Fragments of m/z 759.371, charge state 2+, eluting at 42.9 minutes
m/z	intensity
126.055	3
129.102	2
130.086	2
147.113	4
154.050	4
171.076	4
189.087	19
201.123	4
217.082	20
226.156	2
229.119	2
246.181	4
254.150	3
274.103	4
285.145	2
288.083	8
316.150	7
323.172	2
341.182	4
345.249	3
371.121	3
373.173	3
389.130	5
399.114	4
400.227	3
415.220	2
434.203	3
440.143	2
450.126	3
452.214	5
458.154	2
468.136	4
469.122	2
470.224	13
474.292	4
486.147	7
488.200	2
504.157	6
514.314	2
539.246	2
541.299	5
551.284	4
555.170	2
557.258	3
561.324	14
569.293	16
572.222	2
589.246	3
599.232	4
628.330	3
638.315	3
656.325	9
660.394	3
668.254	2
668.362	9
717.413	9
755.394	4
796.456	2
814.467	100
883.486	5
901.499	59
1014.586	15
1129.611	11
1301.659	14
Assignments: y8 814.467 | y9 901.499 | b2 217.082 | a2 189.087 | internal-PGVSEV 569.293 | y10 1014.586 | y13 1301.659 | y5 561.324 | internal-PGVSE 470.224 | y11 1129.611 | y7 717.413 | internal-GDD 288.083 | b5-H2O 486.147 | internal-DLS 316.150 | b5 504.157 | b4 389.130 | y9-H2O 883.486 | b6-H2O 599.232 | y2 246.181 | y1 147.113 | b3 274.103 | internal-SPGV 341.182 | y4 474.292 | internal-LS 201.123 | internal-PGV 254.150 | y6 660.394 | y3 345.249 | b4-H2O 371.121 | internal-GVSE 373.173 | y8-H2O 796.456 | internal-DL 229.119 | internal-VSEV 415.220 | y1-H2O 129.102 | y1-NH3 130.086
Possible peptides:
- SEGDDLSPGVSEVVK (confidence 99%)
Mods: none | Molecular formula: C63H104N16O27 | Calculated monoisotopic mass: 1516.7257 Da | Share of listed intensity explained: 80% | Backbone bonds with an ion: 13 of 14 | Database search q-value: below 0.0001 | From protein: DNA-directed RNA polymerase subunit beta (rpoB, A0A0B7GX19)

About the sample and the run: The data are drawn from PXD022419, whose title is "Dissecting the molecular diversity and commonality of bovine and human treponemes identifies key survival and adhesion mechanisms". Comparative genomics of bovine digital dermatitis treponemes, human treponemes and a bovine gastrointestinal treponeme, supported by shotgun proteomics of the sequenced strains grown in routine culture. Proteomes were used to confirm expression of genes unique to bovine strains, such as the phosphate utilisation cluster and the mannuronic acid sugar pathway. Conditions of this sample: organism: Treponema phagedenis; material: cell pellet. Cleavage enzyme: trypsin. MS used: Q Exactive.